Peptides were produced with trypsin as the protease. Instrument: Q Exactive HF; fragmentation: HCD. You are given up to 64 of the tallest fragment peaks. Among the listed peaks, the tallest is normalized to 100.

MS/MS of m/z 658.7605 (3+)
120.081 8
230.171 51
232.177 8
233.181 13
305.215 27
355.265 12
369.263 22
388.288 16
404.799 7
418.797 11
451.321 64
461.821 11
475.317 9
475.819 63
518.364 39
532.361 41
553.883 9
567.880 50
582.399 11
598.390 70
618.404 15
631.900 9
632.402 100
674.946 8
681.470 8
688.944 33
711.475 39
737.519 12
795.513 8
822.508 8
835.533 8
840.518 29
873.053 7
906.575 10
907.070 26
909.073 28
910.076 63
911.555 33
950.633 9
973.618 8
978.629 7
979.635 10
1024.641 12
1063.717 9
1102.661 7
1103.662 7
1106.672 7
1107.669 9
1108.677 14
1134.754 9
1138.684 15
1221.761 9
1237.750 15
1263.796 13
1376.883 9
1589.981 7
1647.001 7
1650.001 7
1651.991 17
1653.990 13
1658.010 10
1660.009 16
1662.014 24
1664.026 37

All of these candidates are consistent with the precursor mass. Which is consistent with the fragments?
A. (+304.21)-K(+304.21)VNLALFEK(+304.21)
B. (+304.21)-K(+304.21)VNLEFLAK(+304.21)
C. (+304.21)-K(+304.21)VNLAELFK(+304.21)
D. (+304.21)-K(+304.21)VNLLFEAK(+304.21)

Selected: C, (+304.21)-K(+304.21)VNLAELFK(+304.21).

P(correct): 99%
Assignments:
- y1, 451.321
- y2, 598.390
- y3, 711.475
- y4, 840.518
- y5, 911.555
- y6, 1024.641
- y7, 1138.684
- y8, 1237.750
- b1, 737.519
- b1++, 369.263
- b2++, 418.797
- b3, 950.633
- b3++, 475.819
- b4, 1063.717
- b4++, 532.361
- b5, 1134.754
- b5++, 567.880
- b6, 1263.796
- b6++, 632.402
- b7, 1376.883
- b7++, 688.944
- y4-H2O, 822.508
- F immonium, 120.081
- intact tag, 305.215